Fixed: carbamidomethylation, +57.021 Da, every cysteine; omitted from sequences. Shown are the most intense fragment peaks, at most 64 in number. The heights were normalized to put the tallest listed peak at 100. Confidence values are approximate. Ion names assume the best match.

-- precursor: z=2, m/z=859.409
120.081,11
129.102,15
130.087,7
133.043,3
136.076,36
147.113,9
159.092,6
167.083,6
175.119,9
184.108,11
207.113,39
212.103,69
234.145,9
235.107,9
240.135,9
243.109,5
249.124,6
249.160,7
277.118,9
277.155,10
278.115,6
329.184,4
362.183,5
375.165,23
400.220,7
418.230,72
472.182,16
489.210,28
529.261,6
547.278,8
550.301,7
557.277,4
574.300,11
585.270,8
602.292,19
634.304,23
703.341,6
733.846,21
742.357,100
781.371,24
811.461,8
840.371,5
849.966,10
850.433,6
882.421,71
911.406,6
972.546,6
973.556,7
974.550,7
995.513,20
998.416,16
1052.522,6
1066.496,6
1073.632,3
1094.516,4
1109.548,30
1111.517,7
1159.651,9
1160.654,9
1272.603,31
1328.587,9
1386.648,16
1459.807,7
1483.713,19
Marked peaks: y1 +K = 147.113; y2 +S = 234.145; y4 +PS = 418.230; y5 +E = 547.278; y6 +S = 634.304; y7 +F = 781.371; y8 +T = 882.421; y9 +I = 995.513; y10 +N = 1109.548; y11 +Y = 1272.603; y12 +N = 1386.648; y13 +P = 1483.713; y13^2 = 742.357; b2 +AY = 235.107; y1-H2O = 129.102; y1-NH3 = 130.087; y4-H2O = 400.220; y5-H2O = 529.261; y13-NH3^2 = 733.846; b9-H2O = 1066.496; a2 = 207.113; internal-PN-CO = 184.108; internal-PN = 212.103; internal-TF = 249.124; internal-NY = 278.115; internal-NIT = 329.184; internal-YPN = 375.165; internal-PNYN = 489.210; internal-PNYNI = 602.292; internal-PNYNIT = 703.341; F immonium = 120.081; Y immonium = 136.076
Proposed sequence: AYPNYNITFSEPSSK (99%)
Modified residues: none
Elemental formula: C78H112N18O26
Calculated monoisotopic mass: 1716.7995 Da
Bond coverage: 12 of 14
Source protein: Sex-regulated protein janus-A (PSYICH_LOCUS2201, A0A9P0CJ44)
Position in protein: 123-137
Protein's organism: Psylliodes chrysocephalus
Measured neutral mass: 1716.803 Da
Residues the ladder does not order: A1-Y2, P12-S13

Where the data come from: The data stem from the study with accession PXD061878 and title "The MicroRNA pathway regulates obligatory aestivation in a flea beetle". Biological source: Psylliodes chrysocephalus. Conditions of this sample: material: whole body, adult females (pool of 4). The digesting enzyme was trypsin. Instrument: Q Exactive; fragmentation: HCD.